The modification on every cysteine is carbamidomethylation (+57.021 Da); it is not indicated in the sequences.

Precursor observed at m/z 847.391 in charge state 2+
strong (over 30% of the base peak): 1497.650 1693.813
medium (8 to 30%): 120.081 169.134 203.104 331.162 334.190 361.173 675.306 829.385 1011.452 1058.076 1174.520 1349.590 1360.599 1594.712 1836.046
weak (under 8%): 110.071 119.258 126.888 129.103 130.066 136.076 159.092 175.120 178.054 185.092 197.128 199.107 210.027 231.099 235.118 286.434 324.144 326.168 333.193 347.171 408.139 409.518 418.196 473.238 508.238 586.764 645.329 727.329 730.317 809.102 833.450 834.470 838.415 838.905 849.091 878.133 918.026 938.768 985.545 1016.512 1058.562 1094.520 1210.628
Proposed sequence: VPHWYHFSCFWK 0.99
PTMs: only the fixed ones
Formula: C85H104N20O16S
Theoretical neutral mass: 1692.7660 Da
Intensity explained: 37%
Bonds covered: 7 of 11
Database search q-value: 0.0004
From protein: Poly [ADP-ribose] polymerase 1 (PARP1, P09874)
Protein positions: 48-59
Taxon: Homo sapiens
Residues whose order the peaks leave open: H6-F7, S8-F10, W11-K12
Matched peaks: 333.193 = y2; 727.329 = y5; 1011.452 = y7; 1174.520 = y8; 1360.599 = y9; 1497.650 = y10; 1594.712 = y11; 197.128 = b2; 334.190 = b3; 129.103 = y1-H2O; 169.134 = a2; 110.071 = imm. H; 120.081 = imm. F; 136.076 = imm. Y; 159.092 = imm. W

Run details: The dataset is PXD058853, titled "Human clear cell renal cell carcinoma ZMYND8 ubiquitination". The sample was obtained from Homo sapiens. The proteins had been digested by trypsin. Acquired on LTQ Orbitrap Elite. Where isotope peaks gave a fragment's charge, it was converted to its singly charged m/z.